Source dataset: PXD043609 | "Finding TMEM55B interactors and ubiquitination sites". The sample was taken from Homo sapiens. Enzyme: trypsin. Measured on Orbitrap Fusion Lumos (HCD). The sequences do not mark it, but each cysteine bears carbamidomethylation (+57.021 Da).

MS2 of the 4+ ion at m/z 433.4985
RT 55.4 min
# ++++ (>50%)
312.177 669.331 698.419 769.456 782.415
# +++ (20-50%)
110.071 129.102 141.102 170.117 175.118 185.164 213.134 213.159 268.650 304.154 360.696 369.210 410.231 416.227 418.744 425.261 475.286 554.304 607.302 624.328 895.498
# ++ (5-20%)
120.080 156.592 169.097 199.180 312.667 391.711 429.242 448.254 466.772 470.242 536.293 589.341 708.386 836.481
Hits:
* KMNLHLVLIDELHR, probability 0.99
Modified residues: none | Monoisotopic mass: 1729.9661 Da | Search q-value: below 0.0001 | Protein: Exocyst complex component 4 (EXOC4, Q96A65) | Location: 185-198 | Observed mass: 1729.965 Da
Peak annotations:
- 175.118: y1 +R
- 312.177: y2 +H
- 156.592: y2++
- 425.261: y3 +L
- 213.134: y3++
- 554.304: y4 +E
- 669.331: y5 +D
- 782.415: y6 +I
- 391.711: y6++
- 895.498: y7 +L
- 448.254: y7++
- 624.328: b5
- 312.667: b5++
- 369.210: b6++ +L
- 836.481: b7 +V
- 418.744: b7++
- 475.286: b8++ +L
- 589.341: b10++ +ID
- 536.293: y4-H2O
- 268.650: y4-H2O++
- 470.242: b4-NH3
- 607.302: b5-NH3
- 304.154: b5-NH3++
- 360.696: b6-NH3++
- 410.231: b7-NH3++
- 466.772: b8-NH3++
- 429.242: parent-NH3++++
- 185.164: internal-LV-CO
- 213.159: internal-LV
- 110.071: H immonium